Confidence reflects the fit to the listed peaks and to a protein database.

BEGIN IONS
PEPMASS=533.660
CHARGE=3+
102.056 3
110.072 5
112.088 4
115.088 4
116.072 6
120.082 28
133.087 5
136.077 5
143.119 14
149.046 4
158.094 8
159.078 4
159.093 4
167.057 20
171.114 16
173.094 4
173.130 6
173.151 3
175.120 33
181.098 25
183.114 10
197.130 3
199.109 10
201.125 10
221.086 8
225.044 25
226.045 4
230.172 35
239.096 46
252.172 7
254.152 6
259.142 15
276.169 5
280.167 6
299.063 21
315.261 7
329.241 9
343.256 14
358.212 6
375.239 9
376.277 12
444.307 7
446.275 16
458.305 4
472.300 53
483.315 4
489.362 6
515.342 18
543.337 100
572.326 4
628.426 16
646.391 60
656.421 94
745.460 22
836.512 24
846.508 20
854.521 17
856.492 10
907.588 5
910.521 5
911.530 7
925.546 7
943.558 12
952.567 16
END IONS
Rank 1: (tmt)-IEALPTVLSAVTR
Confidence: 99%
Molecular formula: C69[13C]4H128N17[15N]O21 | Calculated mass: 1597.9606 Da | Protein's organism: Cupriavidus necator | Order taken from the database: L8-S9
Peak assignments: imm. E = 102.056 | imm. R-NH3 = 112.088 | internal-AV-CO = 143.119 | y1-NH3 = 158.094 | internal-SA = 159.078 | internal-AV = 171.114 | internal-TV-CO = 173.130 | y1 = 175.120 | internal-PT-H2O = 181.098 | internal-TV-H2O = 183.114 | internal-PT = 199.109 | internal-TV = 201.125 | intact tag = 230.172 | y2-NH3 = 259.142 | y2 = 276.169 | a1 = 315.261 | b1 = 343.256 | y3-NH3 = 358.212 | y3 = 375.239 | a2 = 444.307 | y4 = 446.275 | b2 = 472.300 | a3 = 515.342 | b3 = 543.337 | a4 = 628.426 | y6 = 646.391 | b4 = 656.421 | y7 = 745.460 | b6-H2O = 836.512 | y8 = 846.508 | b6 = 854.521 | y9-H2O = 925.546 | y9 = 943.558

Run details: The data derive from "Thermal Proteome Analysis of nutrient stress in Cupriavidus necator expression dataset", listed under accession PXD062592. The sample was obtained from Cupriavidus necator H16. Conditions of this sample: strain: H16; material: cells. Proteins were subjected to digestion with trypsin. The spectra were recorded on Q Exactive. Fragment m/z values are singly charged equivalents where a charge could be assigned, and as recorded otherwise.